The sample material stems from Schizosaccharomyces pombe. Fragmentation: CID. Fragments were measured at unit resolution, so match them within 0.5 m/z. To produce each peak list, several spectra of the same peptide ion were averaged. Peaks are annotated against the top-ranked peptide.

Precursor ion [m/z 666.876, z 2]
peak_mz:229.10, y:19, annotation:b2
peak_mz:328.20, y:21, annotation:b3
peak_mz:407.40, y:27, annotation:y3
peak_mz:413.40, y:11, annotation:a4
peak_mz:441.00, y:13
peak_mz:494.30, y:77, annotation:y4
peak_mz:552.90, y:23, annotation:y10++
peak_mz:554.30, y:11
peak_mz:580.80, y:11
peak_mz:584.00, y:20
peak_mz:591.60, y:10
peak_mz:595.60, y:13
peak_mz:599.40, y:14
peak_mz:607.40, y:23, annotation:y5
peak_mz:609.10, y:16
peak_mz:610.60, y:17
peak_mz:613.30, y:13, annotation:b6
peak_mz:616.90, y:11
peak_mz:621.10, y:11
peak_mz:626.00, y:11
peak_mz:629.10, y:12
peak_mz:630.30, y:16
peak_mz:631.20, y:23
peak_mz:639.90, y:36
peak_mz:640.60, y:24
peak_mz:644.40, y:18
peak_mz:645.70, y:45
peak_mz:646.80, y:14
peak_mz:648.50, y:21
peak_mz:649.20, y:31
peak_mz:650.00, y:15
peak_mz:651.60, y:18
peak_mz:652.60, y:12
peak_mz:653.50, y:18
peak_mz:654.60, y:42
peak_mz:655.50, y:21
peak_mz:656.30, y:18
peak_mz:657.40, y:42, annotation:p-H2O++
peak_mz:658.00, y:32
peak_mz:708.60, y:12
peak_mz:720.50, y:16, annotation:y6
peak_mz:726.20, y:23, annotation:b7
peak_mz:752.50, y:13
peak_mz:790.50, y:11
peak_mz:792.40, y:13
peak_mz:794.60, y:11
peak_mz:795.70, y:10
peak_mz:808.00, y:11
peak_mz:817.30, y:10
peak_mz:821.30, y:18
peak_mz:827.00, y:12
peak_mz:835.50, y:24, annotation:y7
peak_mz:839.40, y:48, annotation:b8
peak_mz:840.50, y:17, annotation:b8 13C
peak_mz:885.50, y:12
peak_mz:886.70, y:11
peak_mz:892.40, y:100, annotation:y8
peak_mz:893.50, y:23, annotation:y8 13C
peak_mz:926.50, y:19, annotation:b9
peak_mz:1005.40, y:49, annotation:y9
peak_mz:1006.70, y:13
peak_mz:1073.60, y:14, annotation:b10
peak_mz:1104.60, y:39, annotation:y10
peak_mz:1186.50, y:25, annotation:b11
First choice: VEVIGDLLSM(+15.99)LK (prob. 0.99)
Mods: oxidation on M10; Elemental formula: C59H105N13O19S; Monoisotopic mass: 1331.7370 Da; Explained intensity: 47%; Bond coverage: 10 of 11; From protein: Sad1-interacting factor 2 (sif2, O74446); Species: Schizosaccharomyces pombe